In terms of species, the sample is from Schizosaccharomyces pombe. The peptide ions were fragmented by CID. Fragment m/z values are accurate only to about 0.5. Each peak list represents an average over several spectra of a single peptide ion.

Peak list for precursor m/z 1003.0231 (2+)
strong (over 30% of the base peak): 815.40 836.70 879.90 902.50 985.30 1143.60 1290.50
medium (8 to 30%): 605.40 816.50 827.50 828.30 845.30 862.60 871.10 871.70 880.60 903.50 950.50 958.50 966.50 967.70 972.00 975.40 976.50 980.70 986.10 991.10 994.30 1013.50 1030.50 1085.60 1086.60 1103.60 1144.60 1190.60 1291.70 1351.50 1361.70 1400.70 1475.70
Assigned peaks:
y5: 605.40
y7: 815.40
y8: 902.50
y9: 1030.50
y10: 1143.60
y11: 1290.50
y12: 1361.70
y13: 1475.70
y15++: 836.70
y16++: 879.90
b9: 975.40
b10: 1103.60
b11: 1190.60
b13: 1400.70
y9-NH3: 1013.50
y16-H2O++: 871.10
b9-NH3: 958.50
b10-H2O: 1085.60
b10-NH3: 1086.60
prec-H2O++: 994.30
y7 iso1: 816.50
y8 iso1: 903.50
y10 iso1: 1144.60
y11 iso1: 1291.70
Proposed peptides:
* VFSPVNAFLQSPLSNEQK: 0.99
PTMs: none
Matched intensity: 71%
Bond coverage: 10 of 17
Protein's organism: Schizosaccharomyces pombe
Stretches of unproven order: V1-F2, P4-V5, P12-L13, S14-K18